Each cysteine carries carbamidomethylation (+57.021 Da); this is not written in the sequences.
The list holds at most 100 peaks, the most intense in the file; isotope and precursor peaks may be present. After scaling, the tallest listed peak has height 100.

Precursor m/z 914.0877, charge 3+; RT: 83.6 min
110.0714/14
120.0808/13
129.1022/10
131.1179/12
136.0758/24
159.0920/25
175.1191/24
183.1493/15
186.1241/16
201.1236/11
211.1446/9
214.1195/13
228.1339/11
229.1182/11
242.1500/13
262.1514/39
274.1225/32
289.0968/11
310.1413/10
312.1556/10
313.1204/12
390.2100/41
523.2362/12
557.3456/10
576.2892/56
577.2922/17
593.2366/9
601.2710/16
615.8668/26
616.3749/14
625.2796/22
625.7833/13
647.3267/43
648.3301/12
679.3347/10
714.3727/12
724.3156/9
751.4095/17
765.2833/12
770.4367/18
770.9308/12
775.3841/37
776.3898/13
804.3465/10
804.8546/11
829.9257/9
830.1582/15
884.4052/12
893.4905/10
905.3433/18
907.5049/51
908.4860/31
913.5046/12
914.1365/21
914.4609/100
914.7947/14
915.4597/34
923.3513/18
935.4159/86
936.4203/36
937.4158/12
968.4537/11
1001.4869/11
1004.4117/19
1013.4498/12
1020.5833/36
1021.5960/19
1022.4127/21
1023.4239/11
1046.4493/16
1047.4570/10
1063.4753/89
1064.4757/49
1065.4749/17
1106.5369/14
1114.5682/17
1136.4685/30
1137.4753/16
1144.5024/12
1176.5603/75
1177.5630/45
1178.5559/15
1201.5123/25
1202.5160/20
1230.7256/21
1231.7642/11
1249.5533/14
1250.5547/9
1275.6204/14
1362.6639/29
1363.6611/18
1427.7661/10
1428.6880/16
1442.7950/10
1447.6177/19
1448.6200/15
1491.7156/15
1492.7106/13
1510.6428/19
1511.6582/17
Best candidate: ICFGDGDGTVNLESVLQCQAWQSR (0.99)
Elemental formula: C115H178N34O40S2
Error: +1.2 ppm
Backbone bonds with an ion: 17 of 23
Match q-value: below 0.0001
Source protein: Lysosomal phospholipase A and acyltransferase (Pla2g15, Q8VEB4)
Order not shown by the fragments: I1-C2, F3-D5, G6-D7, G8-T9, V10-N11
Fragment annotation:
120.0808  imm(F)
159.0920  imm(W)
175.1191  y1
186.1241  internal-VN-CO
201.1236  internal-TV
214.1195  internal-VN
228.1339  internal-NL
242.1500  internal-LQ
262.1514  y2
274.1225  b2
289.0968  internal-QC
390.2100  y3
523.2362  y8-H2O(2+)
576.2892  y4
577.2922  y4+i
593.2366  b5
647.3267  y5
648.3301  y5+i
765.2833  b7
775.3841  y6
776.3898  y6+i
905.3433  b9-H2O
923.3513  b9
935.4159  y7
936.4203  y7+i
937.4158  y7+2i
1004.4117  b10-H2O
1046.4493  y8-NH3
1047.4570  y8-NH3+i
1063.4753  y8
1064.4757  y8+i
1065.4749  y8+2i
1136.4685  b11
1137.4753  b11+i
1176.5603  y9
1177.5630  y9+i
1249.5533  b12
1250.5547  b12+i
1275.6204  y10
1362.6639  y11
1363.6611  y11+i
1447.6177  b14-H2O
1448.6200  b14-H2O+i
1491.7156  y12
1492.7106  y12+i

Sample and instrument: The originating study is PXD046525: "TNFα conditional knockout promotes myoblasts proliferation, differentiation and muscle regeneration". Species: Mus musculus. The study asks how loss of TNFα in muscle affects myoblast differentiation and which proteins in the TNFα pathway change. Primary myoblasts from floxed control and TNFα conditional knockout mice were differentiated for 2 days, and their nuclear and cytoplasmic proteins were profiled separately. Sample details: material: primary myoblasts; genotype: floxed control (Tnf flox); time: 2 days differentiation; extract: cytoplasmic protein fraction. Digestion of the proteins employed trypsin. Instrument = Orbitrap Exploris 480; fragmentation = HCD.